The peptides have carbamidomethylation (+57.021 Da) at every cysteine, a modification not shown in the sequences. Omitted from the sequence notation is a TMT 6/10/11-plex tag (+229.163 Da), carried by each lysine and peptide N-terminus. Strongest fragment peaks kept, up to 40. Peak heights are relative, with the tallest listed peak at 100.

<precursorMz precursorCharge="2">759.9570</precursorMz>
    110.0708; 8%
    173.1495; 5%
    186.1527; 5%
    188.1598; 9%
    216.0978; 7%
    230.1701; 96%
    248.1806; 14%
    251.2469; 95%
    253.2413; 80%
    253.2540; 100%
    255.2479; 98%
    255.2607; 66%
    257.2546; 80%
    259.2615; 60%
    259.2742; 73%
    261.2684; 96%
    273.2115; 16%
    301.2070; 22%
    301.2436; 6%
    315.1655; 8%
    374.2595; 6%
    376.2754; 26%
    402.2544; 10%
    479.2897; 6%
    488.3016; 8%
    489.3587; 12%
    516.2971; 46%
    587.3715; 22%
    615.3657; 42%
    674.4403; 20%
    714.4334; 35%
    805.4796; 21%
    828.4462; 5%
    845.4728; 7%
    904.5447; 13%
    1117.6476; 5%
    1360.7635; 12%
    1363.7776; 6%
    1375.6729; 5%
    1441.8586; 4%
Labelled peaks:
376.28	y1 +K
489.36	y2 +L
674.44	y4 +GQ
805.48	y5 +M
904.54	y6 +V
301.21	b1 +A
402.25	b2 +T
516.30	b3 +N
615.37	b4 +V
714.43	b5 +V
845.47	b6 +M
828.45	b6-NH3
273.21	a1
374.26	a2
488.30	a3
587.37	a4
315.17	internal-TNV
230.17	cleaved tag
Matches:
1. ATNVVMGQLK (high)
Molecular formula: C61[13C]8H121N15[15N]2O18S
Theoretical neutral mass: 1517.9005 Da
Precursor error: -0.7 ppm
Intensity explained: 33%
Bond coverage: 8 of 9

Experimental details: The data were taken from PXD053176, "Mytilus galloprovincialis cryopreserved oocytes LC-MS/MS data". Taxon: Mytilus galloprovincialis. Experimental condition: material: oocytes; multiplexed conditions: seawater control, DMSO 1.5 M, ethylene glycol 1.5 M, each cryoprotectant with flash freezing or monitored slow freezing; fraction: 7. Digestion: trypsin. Spectra from LTQ Orbitrap Elite.